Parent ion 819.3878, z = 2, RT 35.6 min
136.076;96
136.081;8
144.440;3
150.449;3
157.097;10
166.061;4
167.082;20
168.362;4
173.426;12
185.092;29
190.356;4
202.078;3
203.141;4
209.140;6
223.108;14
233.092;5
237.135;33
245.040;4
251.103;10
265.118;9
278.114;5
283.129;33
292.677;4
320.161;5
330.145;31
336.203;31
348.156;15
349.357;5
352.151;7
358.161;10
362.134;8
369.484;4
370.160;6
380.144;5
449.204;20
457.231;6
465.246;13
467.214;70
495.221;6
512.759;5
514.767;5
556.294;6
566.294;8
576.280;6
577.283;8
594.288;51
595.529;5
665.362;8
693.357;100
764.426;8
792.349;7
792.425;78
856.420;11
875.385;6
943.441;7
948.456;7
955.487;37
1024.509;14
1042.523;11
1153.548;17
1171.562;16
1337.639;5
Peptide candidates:
- VHVEEVVYSEPSYT (0.99)
Modified residues: none | Elemental formula: C74H108N16O26 | Monoisotopic mass: 1636.7621 Da | Error: -0.6 ppm | Intensity explained: 87% | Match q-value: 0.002 | Protein's organism: Beta vulgaris | Observed mass: 1636.761 Da
Peak identities: y2 (283.129) | y3 (370.160) | y4 (467.214) | b2 (237.135) | b3 (336.203) | b4 (465.246) | b5 (594.288) | b6 (693.357) | b7 (792.425) | b8 (955.487) | b9 (1042.523) | b10 (1171.562) | y2-H2O (265.118) | y3-H2O (352.151) | y4-H2O (449.204) | b5-H2O (576.280) | b9-H2O (1024.509) | b9-H2O²⁺ (512.759) | b10-H2O (1153.548) | b10-H2O²⁺ (577.283) | b12-H2O (1337.639) | a2 (209.140) | a5 (566.294) | a6 (665.362) | a7 (764.426) | internal-PS-CO (157.097) | internal-PS-H2O (167.082) | internal-PS (185.092) | internal-YS-CO (223.108) | internal-YS-H2O (233.092) | internal-YS (251.103) | internal-PSY-H2O (330.145) | internal-PSY (348.156) | internal-VEE (358.161) | internal-YSE-H2O (362.134) | internal-YSE (380.144) | internal-VEEV (457.231) | internal-HVEE (495.221) | imm Y (136.076)

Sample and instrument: Salmon, beef fat and beetroot were mixed in 20% steps (21 mixtures), cooked repeatedly in ceramic vessels and the charred foodcrust was sampled after the 1st, 5th and 9th cooking and after 52 days of burial. Proteomics tested how well the recovered proteins reflect the food input. This deposit holds a few food reference runs and a foodcrust run. The digest was prepared with trypsin. The mass spectrometer used was Orbitrap Fusion, with HCD as the fragmentation method.